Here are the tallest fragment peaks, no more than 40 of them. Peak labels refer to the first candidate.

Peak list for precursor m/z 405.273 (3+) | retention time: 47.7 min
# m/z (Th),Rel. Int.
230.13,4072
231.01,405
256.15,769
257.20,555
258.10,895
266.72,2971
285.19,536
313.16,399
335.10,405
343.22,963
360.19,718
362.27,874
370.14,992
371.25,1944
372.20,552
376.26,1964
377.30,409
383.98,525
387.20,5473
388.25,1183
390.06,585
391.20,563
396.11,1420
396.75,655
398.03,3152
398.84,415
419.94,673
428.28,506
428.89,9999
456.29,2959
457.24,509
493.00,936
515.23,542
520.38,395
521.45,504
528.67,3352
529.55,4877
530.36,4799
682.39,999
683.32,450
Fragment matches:
* 376.26 = y1+ +K(tmt)
* 428.89 = y6++
* 258.10 = b3++ +K(tmt)VG
* 371.25 = b5++ +IN
* 456.29 = y2-NH3+
* 362.27 = b5-H2O++
* 377.30 = y1+ 13C
Proposed peptides: {"K(tmt)VGINPK(tmt)": 0.30, "(tmt)-KVGINPK(tmt)": 0.10}
The site of the modification is ambiguous.
Precursor neutral mass: 1212.797 Da

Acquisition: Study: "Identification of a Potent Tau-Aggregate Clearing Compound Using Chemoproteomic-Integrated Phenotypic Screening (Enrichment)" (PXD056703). The sample analysed here came from Homo sapiens. The sample: strain: SH-SY5Y; material: cell lysate; extract: streptavidin enrichment of probe-labelled proteins. For digestion, trypsin was used. The fragmentation method was CID, and the measurements were made on Orbitrap Fusion Lumos. MS2 resolution: low (0.5 m/z tolerance).